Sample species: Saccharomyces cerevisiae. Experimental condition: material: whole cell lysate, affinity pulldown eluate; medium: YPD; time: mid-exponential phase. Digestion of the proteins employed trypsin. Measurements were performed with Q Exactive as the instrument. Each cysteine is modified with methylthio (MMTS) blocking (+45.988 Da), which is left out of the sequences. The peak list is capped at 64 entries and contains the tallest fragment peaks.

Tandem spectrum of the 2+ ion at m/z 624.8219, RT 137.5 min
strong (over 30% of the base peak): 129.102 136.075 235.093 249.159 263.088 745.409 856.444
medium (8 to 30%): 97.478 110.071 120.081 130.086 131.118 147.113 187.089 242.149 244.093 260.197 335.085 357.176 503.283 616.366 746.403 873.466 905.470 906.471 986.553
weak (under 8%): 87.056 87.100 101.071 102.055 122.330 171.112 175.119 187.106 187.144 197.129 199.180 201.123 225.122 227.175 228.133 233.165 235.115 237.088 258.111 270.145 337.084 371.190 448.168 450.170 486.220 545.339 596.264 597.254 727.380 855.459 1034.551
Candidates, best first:
* CLLQEINELK (almost certain, 99%)
Modifications: only the fixed ones
Matched intensity: 59%
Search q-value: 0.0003
Source protein: UBA domain-containing protein RUP1 (RUP1, Q12242)
Organism: Saccharomyces cerevisiae
Observed mass: 1247.629 Da
Order not fixed by the main ion series: C1-L2, N7-E8
Explained peaks: y1+ = 147.11; y2+ = 260.20; y4+ = 503.28; y5+ = 616.37; y6+ = 745.41; y7+ = 873.47; y8+ = 986.55; b2+ = 263.09; y1-H2O+ = 129.10; y1-NH3+ = 130.09; y7-H2O+ = 855.46; y7-NH3+ = 856.44; b4-H2O+ = 486.22; a2+ = 235.09; int LL-CO = 199.18; int LL = 227.18; int IN = 228.13; int LQ = 242.15; int NE = 244.09; int EIN = 357.18; int LQE = 371.19; Imm-N = 87.06; Imm-Q = 101.07; Imm-E = 102.06